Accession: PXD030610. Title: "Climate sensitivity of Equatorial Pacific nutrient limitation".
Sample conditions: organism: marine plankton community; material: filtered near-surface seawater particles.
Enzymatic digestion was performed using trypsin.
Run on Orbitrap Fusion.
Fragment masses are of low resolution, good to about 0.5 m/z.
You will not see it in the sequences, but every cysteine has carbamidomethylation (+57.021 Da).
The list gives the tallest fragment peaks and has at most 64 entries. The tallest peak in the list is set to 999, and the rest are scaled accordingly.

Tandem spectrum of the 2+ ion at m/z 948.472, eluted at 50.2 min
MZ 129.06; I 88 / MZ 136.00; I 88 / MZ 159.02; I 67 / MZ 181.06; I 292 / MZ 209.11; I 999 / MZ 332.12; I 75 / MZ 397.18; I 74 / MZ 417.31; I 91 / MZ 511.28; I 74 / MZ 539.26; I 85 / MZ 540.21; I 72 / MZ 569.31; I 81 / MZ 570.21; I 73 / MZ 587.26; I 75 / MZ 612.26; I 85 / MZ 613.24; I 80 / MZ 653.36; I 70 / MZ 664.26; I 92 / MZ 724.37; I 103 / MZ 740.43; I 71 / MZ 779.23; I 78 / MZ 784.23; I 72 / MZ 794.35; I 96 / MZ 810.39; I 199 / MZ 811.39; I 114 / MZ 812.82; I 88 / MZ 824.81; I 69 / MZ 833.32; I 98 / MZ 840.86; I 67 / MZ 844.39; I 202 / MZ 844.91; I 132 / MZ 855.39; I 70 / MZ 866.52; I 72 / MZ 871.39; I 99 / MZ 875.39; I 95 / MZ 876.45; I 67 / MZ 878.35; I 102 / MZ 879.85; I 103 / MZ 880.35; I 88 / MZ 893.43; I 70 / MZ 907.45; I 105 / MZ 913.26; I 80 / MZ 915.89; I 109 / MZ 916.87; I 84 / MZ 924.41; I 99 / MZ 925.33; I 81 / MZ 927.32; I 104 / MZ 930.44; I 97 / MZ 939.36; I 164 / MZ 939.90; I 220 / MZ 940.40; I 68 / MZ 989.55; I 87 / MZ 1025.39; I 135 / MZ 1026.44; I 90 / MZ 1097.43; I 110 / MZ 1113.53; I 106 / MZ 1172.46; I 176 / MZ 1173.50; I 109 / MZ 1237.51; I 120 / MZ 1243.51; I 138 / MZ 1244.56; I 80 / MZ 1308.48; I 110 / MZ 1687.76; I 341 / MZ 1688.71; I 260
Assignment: HAPSFLAFTNPTTNSYK
Certainty: 99%
Mods: none | Chemical formula: C87H126N22O26 | Monoisotopic mass: 1894.9214 Da | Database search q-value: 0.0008 | Precursor neutral mass: 1894.929 Da
Assignments: y1-18 (129.06), imm Y (136.00), a2 (181.06), b2 (209.11), y3 (397.18), y4 (511.28), b5 (540.21), y10^2 (587.26), y5 (612.26), b6 (653.36), b7 (724.37), y7 (810.39), y7 M+1 (811.39), y15^2 (844.39), b8 (871.39), b16^2 (875.39), y16^2 (879.85), y8-17 (907.45), y8 (924.41), p-18^2 (939.36), y9 (1025.39), y9 M+1 (1026.44), y10 (1172.46), y10 M+1 (1173.50), y11 (1243.51), y11 M+1 (1244.56), y15 (1687.76), y15 M+1 (1688.71)